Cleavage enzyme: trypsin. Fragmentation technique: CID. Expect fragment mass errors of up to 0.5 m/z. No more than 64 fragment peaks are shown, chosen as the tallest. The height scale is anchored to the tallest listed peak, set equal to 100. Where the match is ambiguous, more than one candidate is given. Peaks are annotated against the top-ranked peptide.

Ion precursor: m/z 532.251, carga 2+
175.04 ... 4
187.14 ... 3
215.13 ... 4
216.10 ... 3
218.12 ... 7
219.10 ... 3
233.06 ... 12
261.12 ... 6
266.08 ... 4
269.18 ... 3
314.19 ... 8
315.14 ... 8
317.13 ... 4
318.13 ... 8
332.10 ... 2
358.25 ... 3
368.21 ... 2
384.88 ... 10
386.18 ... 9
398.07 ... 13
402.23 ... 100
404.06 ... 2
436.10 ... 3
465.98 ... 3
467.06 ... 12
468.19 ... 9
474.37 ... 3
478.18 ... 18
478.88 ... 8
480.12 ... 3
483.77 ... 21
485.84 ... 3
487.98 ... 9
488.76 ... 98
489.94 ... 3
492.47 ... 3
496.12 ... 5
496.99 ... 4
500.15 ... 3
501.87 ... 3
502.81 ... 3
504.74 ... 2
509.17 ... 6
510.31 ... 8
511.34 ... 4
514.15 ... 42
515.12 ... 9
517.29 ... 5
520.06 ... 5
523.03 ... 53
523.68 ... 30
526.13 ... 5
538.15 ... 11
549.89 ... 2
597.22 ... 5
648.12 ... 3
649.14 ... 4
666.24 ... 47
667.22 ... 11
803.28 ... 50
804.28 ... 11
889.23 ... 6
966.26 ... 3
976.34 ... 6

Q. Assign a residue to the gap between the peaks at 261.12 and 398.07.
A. Spacing 136.95 -> histidine (H), residue mass 137.06.

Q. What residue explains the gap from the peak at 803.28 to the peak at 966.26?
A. The step is 162.98; tyrosine (Y) has residue mass 163.06 and matches it.

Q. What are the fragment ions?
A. 175.04: y1 | 233.06: a2 | 261.12: b2 | 398.07: b3 | 402.23: y6^2 | 467.06: y3 | 483.77: y7^2 | 509.17: b4-NH3 | 523.03: precursor-H2O^2 | 526.13: b4 | 538.15: y4 | 597.22: b5 | 648.12: y5-H2O | 666.24: y5 | 667.22: y5 M+1 | 803.28: y6 | 804.28: y6 M+1 | 889.23: b7 | 966.26: y7

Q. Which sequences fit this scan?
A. PYHQAYER, probability 99%